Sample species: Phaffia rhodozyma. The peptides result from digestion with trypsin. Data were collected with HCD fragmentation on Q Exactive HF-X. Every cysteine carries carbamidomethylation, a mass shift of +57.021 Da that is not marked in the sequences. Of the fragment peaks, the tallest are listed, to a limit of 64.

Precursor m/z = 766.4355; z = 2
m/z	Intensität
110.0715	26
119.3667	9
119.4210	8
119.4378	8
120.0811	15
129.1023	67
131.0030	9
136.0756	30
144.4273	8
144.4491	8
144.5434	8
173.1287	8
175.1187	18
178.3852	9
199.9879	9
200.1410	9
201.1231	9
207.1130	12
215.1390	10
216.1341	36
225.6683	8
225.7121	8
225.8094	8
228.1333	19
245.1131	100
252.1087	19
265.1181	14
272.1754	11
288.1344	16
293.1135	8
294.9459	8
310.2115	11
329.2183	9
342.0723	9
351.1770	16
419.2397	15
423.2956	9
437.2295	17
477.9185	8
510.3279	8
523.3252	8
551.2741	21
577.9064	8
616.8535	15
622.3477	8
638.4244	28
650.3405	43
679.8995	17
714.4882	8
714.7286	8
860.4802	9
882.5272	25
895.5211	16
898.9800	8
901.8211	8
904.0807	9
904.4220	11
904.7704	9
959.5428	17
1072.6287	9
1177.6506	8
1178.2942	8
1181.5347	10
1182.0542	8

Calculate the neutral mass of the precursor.
1530.856 Da, found by subtracting 1.00728 from the m/z and multiplying the difference by 2.

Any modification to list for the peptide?
None to report.

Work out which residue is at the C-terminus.
It is glutamate (E).

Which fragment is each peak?
245.1131 -> y2, 650.3405 -> b5, 638.4244 -> internal PLVLSK, 110.0715 -> immonium H, 882.5272 -> y8, 551.2741 -> b4, 959.5428 -> b8, 437.2295 -> b3, 351.1770 -> internal HNV, 616.8535 -> y11(2+), 272.1754 -> a2, 310.2115 -> internal VPL, 423.2956 -> internal PLVL, 860.4802 -> b7, 1072.6287 -> b9, 329.2183 -> internal LSK, 510.3279 -> internal PLVLS, 622.3477 -> a5

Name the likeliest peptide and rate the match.
WLHNVPLVLSKPE, probability 0.99

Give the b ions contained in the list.
b3, b4, b5, b7, b8 and b9.

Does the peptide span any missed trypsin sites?
No, none.

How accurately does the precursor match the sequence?
Calc. m/z 766.4352, error +0.4 ppm.

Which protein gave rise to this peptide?
Carboxypeptidase (A0A0F7SKW2), residues 523 to 535.